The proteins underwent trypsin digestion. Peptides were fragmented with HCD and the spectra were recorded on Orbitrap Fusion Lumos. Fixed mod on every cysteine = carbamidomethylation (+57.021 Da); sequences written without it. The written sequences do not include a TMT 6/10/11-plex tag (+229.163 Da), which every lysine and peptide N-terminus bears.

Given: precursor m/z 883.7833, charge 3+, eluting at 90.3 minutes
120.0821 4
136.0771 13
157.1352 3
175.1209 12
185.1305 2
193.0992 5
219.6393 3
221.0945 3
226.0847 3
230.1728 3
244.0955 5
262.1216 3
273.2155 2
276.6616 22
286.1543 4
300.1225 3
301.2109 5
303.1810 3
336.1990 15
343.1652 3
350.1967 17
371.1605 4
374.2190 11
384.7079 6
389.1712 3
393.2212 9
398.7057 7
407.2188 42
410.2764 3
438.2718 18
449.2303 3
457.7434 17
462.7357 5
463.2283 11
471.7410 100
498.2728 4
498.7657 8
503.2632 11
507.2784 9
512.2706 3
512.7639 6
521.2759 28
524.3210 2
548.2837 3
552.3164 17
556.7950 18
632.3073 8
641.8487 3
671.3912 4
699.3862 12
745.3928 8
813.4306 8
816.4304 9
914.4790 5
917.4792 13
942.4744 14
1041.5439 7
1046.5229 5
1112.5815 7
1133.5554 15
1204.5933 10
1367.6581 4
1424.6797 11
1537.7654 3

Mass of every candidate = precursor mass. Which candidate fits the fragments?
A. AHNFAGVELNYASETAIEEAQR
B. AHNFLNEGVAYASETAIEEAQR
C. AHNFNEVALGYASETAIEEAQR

AHNFNEVALGYASETAIEEAQR (C). Matching the b and y ions to the spectrum gives 20 for A, 23 for B and 30 for C.

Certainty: high, 99%
Peaks accounted for:
| m/z | ion |
|---|---|
| 175.1209 | y1 |
| 303.1810 | y2 |
| 374.2190 | y3 |
| 503.2632 | y4 |
| 632.3073 | y5 |
| 745.3928 | y6 |
| 816.4304 | y7 |
| 917.4792 | y8 |
| 1046.5229 | y9 |
| 1133.5554 | y10 |
| 1204.5933 | y11 |
| 1367.6581 | y12 |
| 1424.6797 | y13 |
| 1537.7654 | y14 |
| 301.2109 | b1 |
| 438.2718 | b2 |
| 219.6393 | b2 2+ |
| 552.3164 | b3 |
| 276.6616 | b3 2+ |
| 699.3862 | b4 |
| 350.1967 | b4 2+ |
| 813.4306 | b5 |
| 407.2188 | b5 2+ |
| 942.4744 | b6 |
| 471.7410 | b6 2+ |
| 1041.5439 | b7 |
| 521.2759 | b7 2+ |
| 1112.5815 | b8 |
| 556.7950 | b8 2+ |
| 641.8487 | b10 2+ |
| 286.1543 | y2-NH3 |
| 398.7057 | b5-NH3 2+ |
| 462.7357 | b6-H2O 2+ |
| 463.2283 | b6-NH3 2+ |
| 512.2706 | b7-H2O 2+ |
| 512.7639 | b7-NH3 2+ |
| 548.2837 | b8-NH3 2+ |
| 273.2155 | a1 |
| 410.2764 | a2 |
| 524.3210 | a3 |
| 671.3912 | a4 |
| 914.4790 | a6 |
| 157.1352 | AL-CO internal |
| 185.1305 | AL internal |
| 193.0992 | GY-CO internal |
| 221.0945 | GY internal |
| 226.0847 | NE-H2O internal |
| 244.0955 | NE internal |
| 262.1216 | NF internal |
| 343.1652 | NEV internal |
| 389.1712 | ASET internal |
| 120.0821 | imm(F) |
| 136.0771 | imm(Y) |
| 230.1728 | cleaved tag |